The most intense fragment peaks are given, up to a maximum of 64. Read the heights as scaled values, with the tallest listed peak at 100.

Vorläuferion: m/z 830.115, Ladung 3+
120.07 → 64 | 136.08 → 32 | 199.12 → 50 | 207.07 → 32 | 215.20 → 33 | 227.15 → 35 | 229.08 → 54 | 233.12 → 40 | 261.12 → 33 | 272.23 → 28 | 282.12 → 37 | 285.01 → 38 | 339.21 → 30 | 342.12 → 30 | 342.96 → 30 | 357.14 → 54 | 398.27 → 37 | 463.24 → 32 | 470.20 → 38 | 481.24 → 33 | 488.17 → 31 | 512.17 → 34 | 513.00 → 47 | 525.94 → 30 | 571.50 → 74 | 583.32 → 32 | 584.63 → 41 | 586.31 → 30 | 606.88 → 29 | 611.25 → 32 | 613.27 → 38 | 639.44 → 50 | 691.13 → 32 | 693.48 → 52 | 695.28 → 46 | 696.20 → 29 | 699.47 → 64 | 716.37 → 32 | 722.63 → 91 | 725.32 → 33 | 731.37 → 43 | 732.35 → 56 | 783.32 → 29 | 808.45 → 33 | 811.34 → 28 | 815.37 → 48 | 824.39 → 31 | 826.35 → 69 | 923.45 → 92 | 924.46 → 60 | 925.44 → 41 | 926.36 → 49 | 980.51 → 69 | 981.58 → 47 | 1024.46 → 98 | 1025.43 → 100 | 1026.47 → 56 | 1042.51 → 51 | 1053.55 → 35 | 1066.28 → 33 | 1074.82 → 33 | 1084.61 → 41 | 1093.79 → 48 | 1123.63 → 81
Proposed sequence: IDIPN(deam)GSILENVVVTGNLQILEH
ID confidence: 95%
Chemical formula: C110H182N28O37 | Theoretical neutral mass: 2487.3221 Da | Bonds covered: 12 of 22 | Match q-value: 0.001 | Protein match: UTP--glucose-1-phosphate uridylyltransferase (UGP1, P32861) | Location: 477-499 | Protein's organism: Saccharomyces cerevisiae | Residues the ladder does not order: I1-D2, N5-G6, S7-I8, L9-E10, N11-V13, G16-L18, Q19-I20, E22-H23
Peak labels: 285.01 is y2 +EH, 398.27 is y3 +L, 639.44 is y5 +QI, 923.45 is y8 +GNL, 1024.46 is y9 +T, 1123.63 is y10 +V, 1025.43 is y19^2, 229.08 is b2 +ID, 342.12 is b3 +I, 611.25 is b6 +PN(deam)G, 811.34 is b8 +SI, 1053.55 is b10 +LE, 824.39 is parent-H2O^3

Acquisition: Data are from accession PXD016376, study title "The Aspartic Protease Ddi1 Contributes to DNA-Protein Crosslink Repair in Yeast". Sample organism: Saccharomyces cerevisiae. Recorded for this sample: material: chromatin fraction. Enzymatic digestion was performed using trypsin. How were the spectra acquired? On Orbitrap Fusion, using HCD. MS2 resolution: low (0.5 m/z tolerance).